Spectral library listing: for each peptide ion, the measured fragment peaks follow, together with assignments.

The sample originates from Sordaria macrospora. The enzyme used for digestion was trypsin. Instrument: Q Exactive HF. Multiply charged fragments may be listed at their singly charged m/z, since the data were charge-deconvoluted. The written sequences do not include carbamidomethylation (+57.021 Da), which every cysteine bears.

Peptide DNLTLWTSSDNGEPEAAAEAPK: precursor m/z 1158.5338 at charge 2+
159.092	8	immonium W
230.078	33	b2
244.166	34	y2
263.139	15	?
298.140	9	int PEA
311.171	5	?
315.166	6	a3
315.203	21	y3
343.162	23	b3
369.177	7	int PEAA
399.185	5	?
409.172	24	?
426.197	77	b4-H2O
444.201	24	?
494.261	9	?
515.285	25	y5
522.257	14	?
539.282	47	b5-H2O
557.293	12	b5
569.257	13	int PEAAAE
586.323	19	y6
595.243	6	?
640.296	18	?
657.359	18	y7
708.344	8	?
726.350	14	b6-NH3
743.376	18	b6
844.420	10	b7
883.454	100	y9
1069.519	19	y11
1183.558	23	y12
1298.588	15	y13
1385.618	28	y14
1454.620	7	?
1472.650	57	y15
1555.685	8	y16-H2O
1573.698	75	y16
1742.780	5	?
1759.782	45	y17
1761.765	10	?
Estimated probability: 0.99

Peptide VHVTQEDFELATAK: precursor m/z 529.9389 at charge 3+
110.072	14	immonium H
120.081	100	immonium F
129.103	26	y1-H2O
130.087	15	y1-NH3
136.076	21	?
143.118	9	?
147.113	27	y1
166.061	10	?
175.119	15	?
187.145	20	?
201.124	14	y2-NH3
215.139	10	?
218.151	25	y2
220.108	10	?
227.067	11	?
235.108	15	?
237.135	69	b2
241.083	12	?
249.124	9	int FE-CO
268.163	14	?
277.119	17	int FE
319.198	35	y3
336.203	60	b3
372.226	9	y4-H2O
390.237	46	y4
419.241	17	b4-H2O
437.253	25	b4
454.278	11	?
503.321	67	y5
547.300	9	b5-H2O
565.310	26	b5
614.350	17	y6-H2O
632.364	55	y6
694.356	12	b6
700.378	14	?
779.431	27	y7
792.355	9	b7-NH3
809.379	40	b7
894.456	14	y8
956.441	9	b8
Estimated probability: 0.99

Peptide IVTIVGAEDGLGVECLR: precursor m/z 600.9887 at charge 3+
129.066	2	int GA
129.103	8	int VG-CO
143.118	2	?
157.097	4	int VG
175.119	10	y1
185.165	22	a2
187.144	10	int TI-CO
201.124	3	int VT
213.160	13	b2
215.139	7	int TI
228.135	3	int VGA
245.078	3	int ED
271.178	2	y2-NH3
288.204	4	y2
296.197	16	b3-H2O
314.208	14	b3
373.135	3	int GAED
381.286	2	?
409.281	8	b4-H2O
413.275	5	int VTIV
424.254	3	?
427.292	6	b4
448.234	17	y3
472.206	2	?
508.348	3	b5-H2O
526.361	2	b5
559.256	5	?
577.277	58	y4
636.407	3	b7-H2O
676.346	18	y5
716.343	3	y6-NH3
733.367	100	y6
846.449	6	y7
903.470	12	y8
937.499	3	b10-H2O
955.504	3	b10
1018.503	5	y9
1019.492	4	?
1147.527	3	?
1275.610	4	y12
Estimated probability: 0.99

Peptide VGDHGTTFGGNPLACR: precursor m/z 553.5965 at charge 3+
120.081	19	immonium F
127.087	6	?
129.103	13	a2
130.087	6	?
136.076	16	?
147.113	8	?
157.134	7	?
159.113	7	?
173.129	5	?
175.120	18	y1
183.150	8	?
185.165	17	?
213.160	5	?
256.130	7	?
335.149	6	y2
406.187	37	y3
451.268	9	?
514.300	5	?
519.273	25	y4
566.297	5	?
597.251	22	?
616.325	100	y5
637.335	6	?
650.284	7	b7-H2O
658.347	9	?
668.302	8	b7
696.314	20	?
710.338	7	?
751.374	11	?
815.369	5	b8
821.367	9	?
822.407	15	?
844.399	7	?
894.424	12	?
921.415	5	?
929.413	12	b10
1043.459	12	b11
1045.412	6	?
1474.740	10	?
1545.769	5	?
Estimated probability: 0.99